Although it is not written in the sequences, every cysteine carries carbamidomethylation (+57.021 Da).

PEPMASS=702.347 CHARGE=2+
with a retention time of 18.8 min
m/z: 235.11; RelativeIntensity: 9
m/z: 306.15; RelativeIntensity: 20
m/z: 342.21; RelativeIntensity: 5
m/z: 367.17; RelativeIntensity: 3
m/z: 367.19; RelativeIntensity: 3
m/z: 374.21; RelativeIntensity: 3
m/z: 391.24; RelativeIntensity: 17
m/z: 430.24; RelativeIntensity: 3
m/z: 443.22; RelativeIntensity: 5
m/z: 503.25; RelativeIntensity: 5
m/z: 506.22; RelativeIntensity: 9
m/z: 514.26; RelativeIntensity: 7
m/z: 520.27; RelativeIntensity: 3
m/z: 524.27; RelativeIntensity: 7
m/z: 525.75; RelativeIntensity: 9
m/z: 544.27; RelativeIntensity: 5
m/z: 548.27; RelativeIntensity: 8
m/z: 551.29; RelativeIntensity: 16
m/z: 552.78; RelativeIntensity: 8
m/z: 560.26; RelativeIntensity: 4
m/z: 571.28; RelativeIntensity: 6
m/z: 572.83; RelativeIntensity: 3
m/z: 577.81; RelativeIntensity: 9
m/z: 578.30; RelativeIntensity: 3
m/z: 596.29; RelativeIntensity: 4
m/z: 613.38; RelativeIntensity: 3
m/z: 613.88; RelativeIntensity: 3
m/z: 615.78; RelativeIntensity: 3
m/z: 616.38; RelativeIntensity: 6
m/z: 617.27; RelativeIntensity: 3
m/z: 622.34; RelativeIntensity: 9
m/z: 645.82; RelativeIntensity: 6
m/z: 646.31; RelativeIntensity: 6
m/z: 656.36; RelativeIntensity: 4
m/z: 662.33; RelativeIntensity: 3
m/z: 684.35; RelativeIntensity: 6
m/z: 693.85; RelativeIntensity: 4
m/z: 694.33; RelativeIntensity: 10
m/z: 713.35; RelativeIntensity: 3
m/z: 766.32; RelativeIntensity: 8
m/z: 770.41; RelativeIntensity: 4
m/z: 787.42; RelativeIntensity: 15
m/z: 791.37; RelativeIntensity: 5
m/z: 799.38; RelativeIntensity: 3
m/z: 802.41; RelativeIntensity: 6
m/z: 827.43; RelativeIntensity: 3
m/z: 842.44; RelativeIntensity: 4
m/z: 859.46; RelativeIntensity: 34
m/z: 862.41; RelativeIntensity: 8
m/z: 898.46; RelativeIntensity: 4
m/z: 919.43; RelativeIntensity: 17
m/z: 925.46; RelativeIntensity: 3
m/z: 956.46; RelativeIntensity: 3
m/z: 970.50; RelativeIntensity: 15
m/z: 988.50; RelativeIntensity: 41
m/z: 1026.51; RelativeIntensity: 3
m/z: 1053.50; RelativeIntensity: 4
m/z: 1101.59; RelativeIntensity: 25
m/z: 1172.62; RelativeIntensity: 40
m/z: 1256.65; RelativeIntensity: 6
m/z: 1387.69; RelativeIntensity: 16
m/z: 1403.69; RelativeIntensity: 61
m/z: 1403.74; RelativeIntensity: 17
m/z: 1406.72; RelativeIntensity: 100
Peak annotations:
| m/z | ion |
|---|---|
| 524.27 | y10^2+ |
| 544.27 | y11-NH3^2+ |
| 548.27 | y4 |
| 552.78 | y11^2+ |
| 645.82 | y13^2+ |
| 693.85 | precursor-NH3^2+ |
| 791.37 | y7 |
| 799.38 | b9 |
| 862.41 | y8 |
| 919.43 | y9 |
| 1053.50 | b12-H2O |
| 1403.69 | precursor |
Possible identities:
* LADGKGAADGTNWK	0.90
Chemical formula: C60H94N18O21; Calculated mass: 1402.6841 Da; Matched intensity: 20%; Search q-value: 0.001; Source protein: D-galactose/methyl-galactoside binding periplasmic protein MglB (mglB, P0AEE5); Protein positions: 295-308; Taxon: Escherichia coli; Neutral mass: 1402.679 Da

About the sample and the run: Species in the dataset: Saccharomyces cerevisiae and Escherichia coli str. K-12 substr. W3110. Sample details: extract: newly synthesised protein eluate (amino acid-blocked streptavidin beads). The digesting enzyme was trypsin. These spectra were measured on Bruker Daltonics timsTOF series.